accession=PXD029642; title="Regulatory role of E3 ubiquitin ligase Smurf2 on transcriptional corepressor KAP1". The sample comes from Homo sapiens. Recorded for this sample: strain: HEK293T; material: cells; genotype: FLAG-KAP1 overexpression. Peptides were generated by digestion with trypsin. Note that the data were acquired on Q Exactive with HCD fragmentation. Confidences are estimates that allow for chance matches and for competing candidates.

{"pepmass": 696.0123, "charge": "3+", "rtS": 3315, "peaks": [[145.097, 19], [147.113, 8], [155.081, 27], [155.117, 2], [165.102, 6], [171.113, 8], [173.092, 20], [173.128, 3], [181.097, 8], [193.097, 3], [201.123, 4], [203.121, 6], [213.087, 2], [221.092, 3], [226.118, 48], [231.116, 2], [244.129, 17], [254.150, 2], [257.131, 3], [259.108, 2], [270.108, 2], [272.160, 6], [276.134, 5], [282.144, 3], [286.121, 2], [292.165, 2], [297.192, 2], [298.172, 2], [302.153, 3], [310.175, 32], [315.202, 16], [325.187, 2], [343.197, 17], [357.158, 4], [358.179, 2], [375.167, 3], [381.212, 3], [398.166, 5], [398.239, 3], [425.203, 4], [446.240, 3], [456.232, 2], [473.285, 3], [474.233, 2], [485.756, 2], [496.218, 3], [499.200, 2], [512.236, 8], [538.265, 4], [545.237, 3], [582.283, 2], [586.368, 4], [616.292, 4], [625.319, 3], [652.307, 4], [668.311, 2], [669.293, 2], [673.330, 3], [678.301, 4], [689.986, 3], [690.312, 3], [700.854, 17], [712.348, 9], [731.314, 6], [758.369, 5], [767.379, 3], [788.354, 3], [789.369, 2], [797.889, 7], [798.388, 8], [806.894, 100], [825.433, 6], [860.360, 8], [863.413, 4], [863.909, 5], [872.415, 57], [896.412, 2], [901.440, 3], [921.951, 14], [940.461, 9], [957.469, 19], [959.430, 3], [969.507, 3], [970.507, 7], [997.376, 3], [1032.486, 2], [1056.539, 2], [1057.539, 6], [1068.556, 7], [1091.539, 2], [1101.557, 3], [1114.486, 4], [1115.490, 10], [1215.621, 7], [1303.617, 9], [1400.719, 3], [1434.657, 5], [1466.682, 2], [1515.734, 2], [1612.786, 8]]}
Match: ATAVMPDGQFKDISLSDYK (prob. 0.99)
Calculated monoisotopic mass: 2085.0089 Da
Precursor error: +3.0 ppm
Intensity explained: 76%
Source protein: Peroxiredoxin-1 (PRDX1, Q06830)
Location: 17-35
Protein's organism: Homo sapiens
Neutral mass: 2085.015 Da
Ions assigned: 806.89 -> y14++, 872.42 -> y15++, 226.12 -> b3-H2O+, 310.18 -> y2+, 155.08 -> b2-H2O+, 173.09 -> b2+, 145.10 -> a2+, 957.47 -> y17++, 244.13 -> b3+, 700.85 -> y12++, 343.20 -> b4+, 315.20 -> a4+, 921.95 -> y16++, 940.46 -> y8+, 712.35 -> y6+, 171.11 -> internal AV, 1612.79 -> y14+, 512.24 -> y4+, 798.39 -> y14-NH3++, 147.11 -> y1+, 1215.62 -> y10+, 1068.56 -> y9+, 797.89 -> y14-H2O++, 825.43 -> y7+, 272.16 -> internal TAV, 203.12 -> internal VM-CO, 758.37 -> y13++, 398.17 -> internal PDGQ, 863.91 -> y15-NH3++, 276.13 -> internal QF, 863.41 -> y15-H2O++, 201.12 -> internal IS, 425.20 -> y3+, 625.32 -> y5+, 173.13 -> internal IS-CO, 446.24 -> a5+, 673.33 -> internal PDGQFK, 545.24 -> internal PDGQF, 302.15 -> internal AVM, 231.12 -> internal VM, 474.23 -> b5+, 213.09 -> internal PD, 1515.73 -> y13+, 456.23 -> b5-H2O+, 325.19 -> b4-H2O+, 668.31 -> b7-H2O+, 292.17 -> y2-H2O+, 270.11 -> internal PDG, 254.15 -> internal TAV-H2O